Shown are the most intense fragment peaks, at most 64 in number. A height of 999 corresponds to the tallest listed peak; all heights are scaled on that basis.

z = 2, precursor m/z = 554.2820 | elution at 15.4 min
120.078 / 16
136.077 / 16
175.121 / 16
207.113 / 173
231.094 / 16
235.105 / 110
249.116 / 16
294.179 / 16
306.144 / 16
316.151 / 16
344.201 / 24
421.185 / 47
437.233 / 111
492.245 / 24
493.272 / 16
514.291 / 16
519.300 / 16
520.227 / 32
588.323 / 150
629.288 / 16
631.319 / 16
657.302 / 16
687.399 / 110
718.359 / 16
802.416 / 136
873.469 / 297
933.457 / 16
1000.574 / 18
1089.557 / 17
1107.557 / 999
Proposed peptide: SFADVHYIR
Confidence: 0.99
PTMs: none
Molecular formula: C51H74N14O14
Precursor error: -1.3 ppm
Interpreted peaks: 120.078 Imm-F; 136.077 Imm-Y; 175.121 y1; 207.113 a2; 235.105 b2; 306.144 b3; 344.201 y5^2+; 437.233 y7^2+; 588.323 y4; 657.302 b6; 687.399 y5; 802.416 y6; 873.469 y7; 933.457 b8; 1107.557 p

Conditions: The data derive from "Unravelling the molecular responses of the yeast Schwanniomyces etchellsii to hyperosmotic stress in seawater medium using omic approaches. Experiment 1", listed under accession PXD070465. Conditions of this sample: organism: Schwanniomyces etchellsii; strain: CECT 11406; material: yeast cells. enzyme=trypsin. The instrument was TripleTOF 6600+.